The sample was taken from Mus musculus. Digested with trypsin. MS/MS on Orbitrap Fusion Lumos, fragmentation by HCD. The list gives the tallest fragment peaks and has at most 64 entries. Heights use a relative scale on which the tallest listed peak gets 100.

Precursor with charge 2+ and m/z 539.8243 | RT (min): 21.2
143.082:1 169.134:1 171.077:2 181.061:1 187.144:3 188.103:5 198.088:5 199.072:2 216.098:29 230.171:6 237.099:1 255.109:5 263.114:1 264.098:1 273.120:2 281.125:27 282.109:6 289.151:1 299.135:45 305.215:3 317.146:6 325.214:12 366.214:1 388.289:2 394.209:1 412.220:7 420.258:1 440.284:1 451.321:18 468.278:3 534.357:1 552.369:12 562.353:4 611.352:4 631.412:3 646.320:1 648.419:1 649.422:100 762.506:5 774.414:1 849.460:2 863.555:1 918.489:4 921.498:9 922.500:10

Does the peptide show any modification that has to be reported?
Yes. On the peptide: a TMTpro tag on K7.

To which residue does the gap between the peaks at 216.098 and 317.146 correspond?
The match is threonine (T): gap 101.048, residue mass 101.048.

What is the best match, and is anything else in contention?
NTTIPTK(tmtpro) (confidence 99%)

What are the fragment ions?
188.103 -> a2 | 198.088 -> b2-H2O | 199.072 -> b2-NH3 | 216.098 -> b2 | 289.151 -> a3 | 299.135 -> b3-H2O | 305.215 -> tag ion | 317.146 -> b3 | 412.220 -> b4-H2O | 451.321 -> y1 | 534.357 -> y2-H2O | 552.369 -> y2 | 631.412 -> y3-H2O | 649.422 -> y3 | 762.506 -> y4 | 863.555 -> y5

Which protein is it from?
Stress-70 protein, mitochondrial (Hspa9, P38647), residues 461 to 467 (not unique: other genes encoding it, 3).

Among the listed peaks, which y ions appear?
y1, y2, y3, y4 and y5.

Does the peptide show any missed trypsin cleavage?
No.